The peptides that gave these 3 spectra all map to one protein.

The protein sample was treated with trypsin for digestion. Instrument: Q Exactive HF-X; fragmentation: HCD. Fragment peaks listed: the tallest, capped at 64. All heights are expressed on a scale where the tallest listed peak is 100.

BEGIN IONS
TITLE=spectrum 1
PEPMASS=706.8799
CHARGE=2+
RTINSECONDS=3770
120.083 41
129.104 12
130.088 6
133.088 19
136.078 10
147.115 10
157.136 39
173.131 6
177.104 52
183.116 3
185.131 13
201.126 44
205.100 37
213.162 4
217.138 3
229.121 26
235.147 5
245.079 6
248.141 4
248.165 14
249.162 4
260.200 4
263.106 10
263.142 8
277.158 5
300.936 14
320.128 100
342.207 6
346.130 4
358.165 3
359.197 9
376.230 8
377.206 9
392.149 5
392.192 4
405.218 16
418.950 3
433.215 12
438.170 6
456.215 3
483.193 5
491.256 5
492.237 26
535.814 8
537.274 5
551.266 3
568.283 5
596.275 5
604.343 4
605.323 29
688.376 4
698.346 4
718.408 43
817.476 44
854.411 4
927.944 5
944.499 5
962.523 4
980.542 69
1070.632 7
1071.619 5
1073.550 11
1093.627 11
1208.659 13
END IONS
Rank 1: GFDIYVLLDETK (confidence 99%)
Peak identities: 120.083 (imm. F); 129.104 (y1-H2O); 130.088 (y1-NH3); 136.078 (imm. Y); 147.115 (y1); 177.104 (a2); 201.126 (int DI-CO); 205.100 (b2); 213.162 (int VL); 229.121 (int DI); 235.147 (int YV-CO); 245.079 (int DE); 248.165 (y2); 249.162 (int IY-CO); 263.106 (int FD); 263.142 (int YV); 277.158 (int IY); 320.128 (b3); 342.207 (int LLD); 346.130 (int DET); 358.165 (int LDE); 359.197 (y3-H2O); 376.230 (int IYV); 377.206 (y3); 405.218 (a4); 433.215 (b4); 491.256 (int DIYV); 492.237 (y4); 568.283 (a5); 596.275 (b5); 605.323 (y5); 718.408 (y6); 817.476 (y7); 980.542 (y8); 1093.627 (y9); 1208.659 (y10)

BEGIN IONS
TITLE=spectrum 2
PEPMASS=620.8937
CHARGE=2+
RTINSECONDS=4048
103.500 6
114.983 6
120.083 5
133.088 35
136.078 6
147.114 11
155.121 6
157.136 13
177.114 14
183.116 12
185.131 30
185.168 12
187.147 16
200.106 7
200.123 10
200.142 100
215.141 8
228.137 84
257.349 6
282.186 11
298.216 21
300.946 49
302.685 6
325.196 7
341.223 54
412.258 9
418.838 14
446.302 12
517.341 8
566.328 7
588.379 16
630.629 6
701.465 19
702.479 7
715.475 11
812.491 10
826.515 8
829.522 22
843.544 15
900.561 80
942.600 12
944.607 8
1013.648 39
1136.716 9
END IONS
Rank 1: NLIAQLAASLVK (confidence 99%)
Peak identities: 147.114 (y1); 157.136 (int IA-CO); 185.131 (int IA); 200.106 (int AQ); 200.142 (a2); 228.137 (b2); 298.216 (int LIA); 341.223 (b3); 412.258 (b4); 446.302 (y4); 517.341 (y5); 588.379 (y6); 701.465 (y7); 812.491 (y8-NH3); 829.522 (y8); 900.561 (y9); 1013.648 (y10)

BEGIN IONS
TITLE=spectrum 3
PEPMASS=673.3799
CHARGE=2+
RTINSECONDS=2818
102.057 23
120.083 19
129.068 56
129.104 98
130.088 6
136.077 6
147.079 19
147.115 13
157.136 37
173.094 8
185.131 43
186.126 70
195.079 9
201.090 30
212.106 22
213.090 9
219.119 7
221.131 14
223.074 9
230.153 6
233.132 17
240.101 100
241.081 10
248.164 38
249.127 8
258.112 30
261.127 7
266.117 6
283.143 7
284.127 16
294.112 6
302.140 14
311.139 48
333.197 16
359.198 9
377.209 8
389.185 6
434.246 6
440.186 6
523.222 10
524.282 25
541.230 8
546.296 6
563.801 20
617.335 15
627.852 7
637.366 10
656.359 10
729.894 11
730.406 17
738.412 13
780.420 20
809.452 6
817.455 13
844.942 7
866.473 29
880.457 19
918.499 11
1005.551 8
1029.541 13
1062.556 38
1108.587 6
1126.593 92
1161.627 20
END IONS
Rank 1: AIVGSTSLAEIER (confidence 99%)
Peak identities: 102.057 (imm. E); 157.136 (a2); 185.131 (b2); 546.296 (y4); 617.335 (y5); 817.455 (y7); 918.499 (y8); 1062.556 (y10); 1161.627 (y11)
Probably mixed in: EQAETFGKPYGATIFETK (3+, m/z 673.01): 147.115 (y1); 248.164 (y2); 258.112 (b2); 377.209 (y3); 524.282 (y4); 637.366 (y5); 738.412 (y6); 809.452 (y7); 866.473 (y8); 1029.541 (y9); 1126.593 (y10)

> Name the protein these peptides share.
DeoR/GlpR family DNA-binding transcription regulator (CKN69_07605, A0A2R7ZZK6, Carnobacterium divergens).

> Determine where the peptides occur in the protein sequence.
NLIAQLAASLVK (80-91), AIVGSTSLAEIER (149-161), GFDIYVLLDETK (198-209).

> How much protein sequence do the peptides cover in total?
37 of the 250 residues, or 15%.